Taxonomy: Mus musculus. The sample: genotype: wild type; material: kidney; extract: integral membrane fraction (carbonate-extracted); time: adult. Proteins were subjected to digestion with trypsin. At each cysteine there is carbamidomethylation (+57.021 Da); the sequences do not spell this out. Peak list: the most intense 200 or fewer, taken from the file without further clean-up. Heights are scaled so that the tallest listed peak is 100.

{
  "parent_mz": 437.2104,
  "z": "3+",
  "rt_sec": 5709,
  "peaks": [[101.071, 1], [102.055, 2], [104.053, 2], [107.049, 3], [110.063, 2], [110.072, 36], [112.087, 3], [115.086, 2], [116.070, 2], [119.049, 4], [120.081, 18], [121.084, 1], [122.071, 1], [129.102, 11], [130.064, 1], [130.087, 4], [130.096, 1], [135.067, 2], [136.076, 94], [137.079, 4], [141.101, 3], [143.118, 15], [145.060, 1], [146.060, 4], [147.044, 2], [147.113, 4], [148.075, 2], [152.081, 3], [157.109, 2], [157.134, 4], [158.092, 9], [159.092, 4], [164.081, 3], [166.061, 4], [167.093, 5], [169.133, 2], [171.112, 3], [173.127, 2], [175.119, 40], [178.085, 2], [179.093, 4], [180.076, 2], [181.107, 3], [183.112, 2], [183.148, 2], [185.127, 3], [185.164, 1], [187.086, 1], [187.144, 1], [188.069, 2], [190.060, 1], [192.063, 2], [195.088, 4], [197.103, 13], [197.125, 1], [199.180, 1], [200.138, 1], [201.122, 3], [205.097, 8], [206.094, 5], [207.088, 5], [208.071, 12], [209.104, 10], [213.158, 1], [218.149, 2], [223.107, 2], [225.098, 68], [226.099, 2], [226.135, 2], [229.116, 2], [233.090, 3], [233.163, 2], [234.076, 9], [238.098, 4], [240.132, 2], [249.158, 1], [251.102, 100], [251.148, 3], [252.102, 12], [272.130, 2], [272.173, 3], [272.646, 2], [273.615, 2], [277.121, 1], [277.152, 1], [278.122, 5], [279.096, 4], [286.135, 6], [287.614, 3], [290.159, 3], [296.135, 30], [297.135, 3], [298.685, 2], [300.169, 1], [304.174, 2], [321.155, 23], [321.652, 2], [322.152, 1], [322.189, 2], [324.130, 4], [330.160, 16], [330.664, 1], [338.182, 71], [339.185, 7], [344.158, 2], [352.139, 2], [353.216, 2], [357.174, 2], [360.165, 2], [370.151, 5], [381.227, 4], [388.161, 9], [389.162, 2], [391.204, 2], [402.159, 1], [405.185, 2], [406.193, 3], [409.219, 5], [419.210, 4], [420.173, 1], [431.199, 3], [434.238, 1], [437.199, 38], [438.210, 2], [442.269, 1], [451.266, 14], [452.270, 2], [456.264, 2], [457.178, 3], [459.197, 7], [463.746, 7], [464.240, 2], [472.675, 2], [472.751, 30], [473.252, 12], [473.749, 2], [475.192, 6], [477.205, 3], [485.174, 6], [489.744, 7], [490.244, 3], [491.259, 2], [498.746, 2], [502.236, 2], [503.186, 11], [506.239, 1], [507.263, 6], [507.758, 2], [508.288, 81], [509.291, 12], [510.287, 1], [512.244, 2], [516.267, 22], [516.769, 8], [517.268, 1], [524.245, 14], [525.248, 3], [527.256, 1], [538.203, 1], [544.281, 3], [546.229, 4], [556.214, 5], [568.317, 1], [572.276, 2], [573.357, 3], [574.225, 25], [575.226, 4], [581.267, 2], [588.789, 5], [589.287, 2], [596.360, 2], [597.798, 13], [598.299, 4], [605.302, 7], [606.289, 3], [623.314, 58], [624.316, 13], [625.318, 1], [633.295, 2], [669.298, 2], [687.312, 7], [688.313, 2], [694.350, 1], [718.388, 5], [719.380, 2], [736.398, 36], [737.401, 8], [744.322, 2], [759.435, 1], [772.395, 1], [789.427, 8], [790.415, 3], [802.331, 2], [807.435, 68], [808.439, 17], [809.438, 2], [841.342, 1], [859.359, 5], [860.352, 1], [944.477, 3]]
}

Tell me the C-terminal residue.
Arginine (R)

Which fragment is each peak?
y1 = 175.119, y2 = 338.182, y3 = 451.266, y3++ = 226.135, y4 = 508.288, y5 = 623.314, y6 = 736.398, y7 = 807.435, y8++ = 472.751, y9++ = 516.267, y10++ = 597.798, b2 = 279.096, b4 = 503.186, b5 = 574.225, b5++ = 287.614, b6 = 687.312, b6++ = 344.158, b7 = 802.331, b8 = 859.359, y1-H2O = 157.109, y1-NH3 = 158.092, y2-NH3 = 321.155, y3-NH3 = 434.238, y4-NH3 = 491.259, y5-H2O = 605.302, y5-NH3 = 606.289, y6-H2O = 718.388, y7-H2O = 789.427, y7-NH3 = 790.415, y8-H2O++ = 463.746, y8-NH3++ = 464.240, y9-H2O++ = 507.263, y9-NH3++ = 507.758, y10-H2O++ = 588.789, b4-H2O = 485.174, b5-H2O = 556.214, b6-H2O = 669.298, b8-H2O = 841.342, a2 = 251.102, a4 = 475.192, a5 = 546.229, int(GL-CO) = 143.118, int(AL-CO) = 157.134, int(GL) = 171.112, int(HA-CO) = 181.107, int(AL) = 185.127, int(SH-CO) = 197.103, int(LD-CO) = 201.122, int(SH-H2O) = 207.088, int(HA) = 209.104, int(SH) = 225.098, int(LD) = 229.116, int(LY-CO) = 249.158, int(LY) = 277.152, int(SHA-H2O) = 278.122, int(SHA) = 296.135, int(HAL) = 322.189, int(ALDG) = 357.174, int(YSH-H2O) = 370.151, int(YSH) = 388.161, int(SHAL) = 409.219, int(YSHA) = 459.197, immonium H = 110.072, immonium R-NH3 = 112.087, immonium Y = 136.076, immonium Y 13C = 137.079, int(SH) 13C = 226.099, int(SHA) 13C = 297.135, y2 13C = 339.185, int(YSH) 13C = 389.162, y3 13C = 452.270, y8++ 13C = 473.252, y8++ 13C2 = 473.749, y4 13C = 509.291, y9++ 13C = 516.769, y9++ 13C2 = 517.268, b5 13C = 575.226, y10-H2O++ 13C = 589.287, y10++ 13C = 598.299, y5 13C = 624.316, y5 13C2 = 625.318, b6 13C = 688.313, y6 13C = 737.401, y7 13C = 808.439, y7 13C2 = 809.438

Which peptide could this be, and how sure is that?
N(+0.98)YSHALDGLYR
P(correct): 0.99

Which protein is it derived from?
Mitochondrial dicarboxylate carrier (Slc25a10, Q9QZD8), residues 139 to 149.

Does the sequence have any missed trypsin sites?
Zero missed sites.

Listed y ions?
y1, y2, y3, y4, y5, y6, y7, y8, y9 and y10.

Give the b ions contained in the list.
b2, b4, b5, b6, b7 and b8.